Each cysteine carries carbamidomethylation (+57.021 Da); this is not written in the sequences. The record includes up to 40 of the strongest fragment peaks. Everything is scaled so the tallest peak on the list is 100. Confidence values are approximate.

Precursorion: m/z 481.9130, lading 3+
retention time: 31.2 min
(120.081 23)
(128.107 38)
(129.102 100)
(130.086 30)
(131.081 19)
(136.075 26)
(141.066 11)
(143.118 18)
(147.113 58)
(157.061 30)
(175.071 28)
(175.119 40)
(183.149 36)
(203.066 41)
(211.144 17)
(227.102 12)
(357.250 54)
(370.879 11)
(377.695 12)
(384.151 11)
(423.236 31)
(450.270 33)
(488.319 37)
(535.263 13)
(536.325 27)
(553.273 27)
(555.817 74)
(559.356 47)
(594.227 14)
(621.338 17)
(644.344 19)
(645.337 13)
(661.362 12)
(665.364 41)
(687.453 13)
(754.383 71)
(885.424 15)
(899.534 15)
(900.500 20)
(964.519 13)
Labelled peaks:
- y1, 147.11
- y3, 357.25
- y10++, 555.82
- y10+++, 370.88
- y11++, 621.34
- b2, 203.07
- y1-H2O, 129.10
- y1-NH3, 130.09
- a2, 175.07
Sequence: SDMPITNRGDPIK (prob. 90%)
Mods: none
Chemical formula: C60H102N18O21S
Calculated mass: 1442.7188 Da
Precursor error: -1.1 ppm
Matched intensity: 35%
Bond coverage: 4 of 12
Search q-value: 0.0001
Species: Dicentrarchus labrax
Precursor neutral mass: 1442.717 Da

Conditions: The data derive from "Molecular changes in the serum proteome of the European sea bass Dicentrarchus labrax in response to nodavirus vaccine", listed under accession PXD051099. The sample was prepared from Dicentrarchus labrax. Conditions of this sample: material: blood serum. For digestion, trypsin was used. Source instrument: Orbitrap Exploris 480.